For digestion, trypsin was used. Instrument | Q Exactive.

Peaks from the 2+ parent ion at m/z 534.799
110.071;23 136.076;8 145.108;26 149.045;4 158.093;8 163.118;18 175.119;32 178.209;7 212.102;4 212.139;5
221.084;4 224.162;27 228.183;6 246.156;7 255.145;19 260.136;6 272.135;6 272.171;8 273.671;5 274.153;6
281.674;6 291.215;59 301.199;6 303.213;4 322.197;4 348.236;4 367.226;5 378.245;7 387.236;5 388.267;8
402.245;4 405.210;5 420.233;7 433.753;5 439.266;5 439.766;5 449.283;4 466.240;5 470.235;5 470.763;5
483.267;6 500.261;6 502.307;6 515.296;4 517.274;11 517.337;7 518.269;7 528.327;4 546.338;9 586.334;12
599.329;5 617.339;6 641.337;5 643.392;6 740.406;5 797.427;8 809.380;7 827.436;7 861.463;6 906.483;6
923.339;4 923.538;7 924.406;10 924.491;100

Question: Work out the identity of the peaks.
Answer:
- y1, 175.119
- y2, 272.171
- y4, 483.267
- y6, 641.337
- y7, 740.406
- y8, 827.436
- b4, 515.296
- b5, 586.334
- b7, 797.427
- y1-17, 158.093
- y2-17, 255.145
- y4-17, 466.240
- a2, 301.199
- cleaved tag, 145.108

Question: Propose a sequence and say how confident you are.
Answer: [+144.1021]-PSVSAPNPR
How sure: confident
Alternatives: n/a

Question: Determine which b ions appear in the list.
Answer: b4, b5 and b7.

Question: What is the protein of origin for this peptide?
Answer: Valine--tRNA ligase (Vars1, Q9Z1Q9), residues 325 to 333.

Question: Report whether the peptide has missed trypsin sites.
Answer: No missed cleavages.